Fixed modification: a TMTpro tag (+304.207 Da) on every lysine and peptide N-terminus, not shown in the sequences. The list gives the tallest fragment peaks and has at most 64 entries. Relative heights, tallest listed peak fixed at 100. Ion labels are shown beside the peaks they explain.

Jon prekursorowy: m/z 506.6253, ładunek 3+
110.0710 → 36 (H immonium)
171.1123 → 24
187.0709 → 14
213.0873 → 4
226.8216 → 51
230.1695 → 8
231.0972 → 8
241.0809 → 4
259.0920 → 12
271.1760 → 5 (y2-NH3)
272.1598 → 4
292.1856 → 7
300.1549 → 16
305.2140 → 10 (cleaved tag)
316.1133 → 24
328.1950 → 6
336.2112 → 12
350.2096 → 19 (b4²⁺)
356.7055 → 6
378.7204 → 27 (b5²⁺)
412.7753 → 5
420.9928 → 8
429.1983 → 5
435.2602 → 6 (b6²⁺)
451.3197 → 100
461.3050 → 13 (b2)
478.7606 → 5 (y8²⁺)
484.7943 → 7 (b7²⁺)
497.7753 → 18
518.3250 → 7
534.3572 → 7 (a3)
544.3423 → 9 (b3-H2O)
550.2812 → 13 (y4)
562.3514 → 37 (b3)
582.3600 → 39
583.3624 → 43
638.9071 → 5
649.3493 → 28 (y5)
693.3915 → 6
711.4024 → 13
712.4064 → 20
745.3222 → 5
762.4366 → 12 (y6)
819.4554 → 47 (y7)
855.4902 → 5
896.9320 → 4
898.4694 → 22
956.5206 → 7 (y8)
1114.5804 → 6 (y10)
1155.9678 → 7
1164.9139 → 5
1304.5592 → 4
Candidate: VGTHGIVMMIR
Confidence in the match: 99%
Mods: only the fixed ones | Formula: C60[13C]7H117N17[15N]2O16S2 | Precursor mass error: -0.1 ppm | Share of listed intensity explained: 36% | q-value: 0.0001 | Precursor neutral mass: 1516.854 Da

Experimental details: Protease: trypsin. Run on Orbitrap Fusion Lumos.